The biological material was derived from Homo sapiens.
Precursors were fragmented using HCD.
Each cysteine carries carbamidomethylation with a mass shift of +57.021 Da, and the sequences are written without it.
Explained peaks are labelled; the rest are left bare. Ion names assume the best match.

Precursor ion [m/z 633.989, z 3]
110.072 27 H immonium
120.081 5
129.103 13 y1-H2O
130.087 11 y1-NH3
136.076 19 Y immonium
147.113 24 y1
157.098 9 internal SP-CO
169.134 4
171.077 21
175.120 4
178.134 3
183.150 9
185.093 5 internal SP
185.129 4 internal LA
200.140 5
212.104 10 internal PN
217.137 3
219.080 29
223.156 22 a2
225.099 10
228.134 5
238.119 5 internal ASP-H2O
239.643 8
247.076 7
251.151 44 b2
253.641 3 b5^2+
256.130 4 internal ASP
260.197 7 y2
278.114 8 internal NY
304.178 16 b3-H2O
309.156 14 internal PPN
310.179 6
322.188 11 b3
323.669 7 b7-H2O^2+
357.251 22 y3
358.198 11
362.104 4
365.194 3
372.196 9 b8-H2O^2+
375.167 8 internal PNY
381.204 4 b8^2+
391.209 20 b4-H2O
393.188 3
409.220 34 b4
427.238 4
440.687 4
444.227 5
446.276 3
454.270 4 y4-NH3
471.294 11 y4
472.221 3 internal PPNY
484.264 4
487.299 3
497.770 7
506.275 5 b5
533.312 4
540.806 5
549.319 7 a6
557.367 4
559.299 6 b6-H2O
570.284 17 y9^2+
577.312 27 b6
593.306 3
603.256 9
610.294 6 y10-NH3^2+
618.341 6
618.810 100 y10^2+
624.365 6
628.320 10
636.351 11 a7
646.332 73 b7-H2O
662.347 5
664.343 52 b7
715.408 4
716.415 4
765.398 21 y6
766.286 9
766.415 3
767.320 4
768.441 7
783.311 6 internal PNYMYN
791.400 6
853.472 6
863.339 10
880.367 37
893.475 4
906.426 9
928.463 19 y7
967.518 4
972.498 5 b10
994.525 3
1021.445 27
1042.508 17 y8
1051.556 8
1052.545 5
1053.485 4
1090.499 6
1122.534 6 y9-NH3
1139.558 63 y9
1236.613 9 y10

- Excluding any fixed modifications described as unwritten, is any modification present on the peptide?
  None to report.

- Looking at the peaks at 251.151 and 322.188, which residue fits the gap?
  The distance between the peaks is 71.037, which fits the residue mass of alanine (A), 71.037.

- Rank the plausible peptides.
  - HLASPASPPNYMYNPIK, probability 0.99